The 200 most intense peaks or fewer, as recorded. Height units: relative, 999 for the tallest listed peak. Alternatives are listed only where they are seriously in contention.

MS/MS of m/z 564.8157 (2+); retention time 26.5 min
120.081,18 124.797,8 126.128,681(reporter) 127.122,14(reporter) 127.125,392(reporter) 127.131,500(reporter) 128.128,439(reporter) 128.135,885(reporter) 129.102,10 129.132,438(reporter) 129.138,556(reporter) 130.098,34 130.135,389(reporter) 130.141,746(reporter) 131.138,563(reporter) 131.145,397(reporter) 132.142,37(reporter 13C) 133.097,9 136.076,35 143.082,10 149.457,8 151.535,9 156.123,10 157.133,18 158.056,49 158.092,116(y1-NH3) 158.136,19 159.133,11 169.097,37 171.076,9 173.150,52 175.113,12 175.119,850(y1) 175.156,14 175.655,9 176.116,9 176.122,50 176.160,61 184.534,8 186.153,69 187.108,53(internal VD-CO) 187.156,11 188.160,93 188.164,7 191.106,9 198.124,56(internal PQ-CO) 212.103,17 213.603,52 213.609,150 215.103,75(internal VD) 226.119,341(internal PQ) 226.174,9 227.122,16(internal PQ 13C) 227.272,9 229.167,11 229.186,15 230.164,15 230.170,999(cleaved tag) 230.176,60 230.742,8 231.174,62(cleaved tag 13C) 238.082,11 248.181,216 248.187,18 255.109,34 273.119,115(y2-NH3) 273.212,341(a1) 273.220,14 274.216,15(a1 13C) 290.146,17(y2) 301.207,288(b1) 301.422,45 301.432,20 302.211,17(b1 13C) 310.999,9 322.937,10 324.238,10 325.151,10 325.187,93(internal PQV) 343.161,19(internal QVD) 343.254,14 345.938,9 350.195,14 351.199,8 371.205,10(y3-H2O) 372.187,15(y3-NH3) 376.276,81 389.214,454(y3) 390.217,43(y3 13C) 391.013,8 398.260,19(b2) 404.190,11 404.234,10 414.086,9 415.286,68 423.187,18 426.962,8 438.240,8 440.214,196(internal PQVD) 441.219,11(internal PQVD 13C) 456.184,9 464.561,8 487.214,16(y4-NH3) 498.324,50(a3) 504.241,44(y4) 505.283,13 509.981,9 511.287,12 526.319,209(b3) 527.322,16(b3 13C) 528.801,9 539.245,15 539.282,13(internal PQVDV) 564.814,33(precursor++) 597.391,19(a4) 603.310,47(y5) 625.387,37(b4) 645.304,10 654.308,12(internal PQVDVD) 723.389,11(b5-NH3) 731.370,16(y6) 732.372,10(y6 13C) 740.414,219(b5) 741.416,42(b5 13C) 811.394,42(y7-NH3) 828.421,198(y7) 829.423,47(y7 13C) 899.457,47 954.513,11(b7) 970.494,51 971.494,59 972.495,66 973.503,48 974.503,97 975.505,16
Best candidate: [TMT6plex]-APQVDVDR
Confidence: confident, 99%
Mods: a TMT 6/10/11-plex tag on the N-terminus; Molecular formula: C45[13C]4H82N13[15N]O16; Calculated mass: 1127.6138 Da; Error: +2.7 ppm; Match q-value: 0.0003; Neutral mass: 1127.617 Da; Residues whose order the peaks leave open: none

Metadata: The sample derives from Mus musculus. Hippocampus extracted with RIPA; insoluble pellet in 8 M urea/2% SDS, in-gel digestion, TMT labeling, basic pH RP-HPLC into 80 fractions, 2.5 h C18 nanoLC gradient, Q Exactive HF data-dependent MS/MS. Experimental condition: run type: fraction series; material: hippocampus; time: 12 months of age; extract: RIPA-insoluble fraction (8 M urea, 2% SDS); tmt mix: wild type and N40K transgenic; fraction: 29. The enzyme used for digestion was trypsin. Peptides were fragmented with HCD and the spectra were recorded on Q Exactive HF.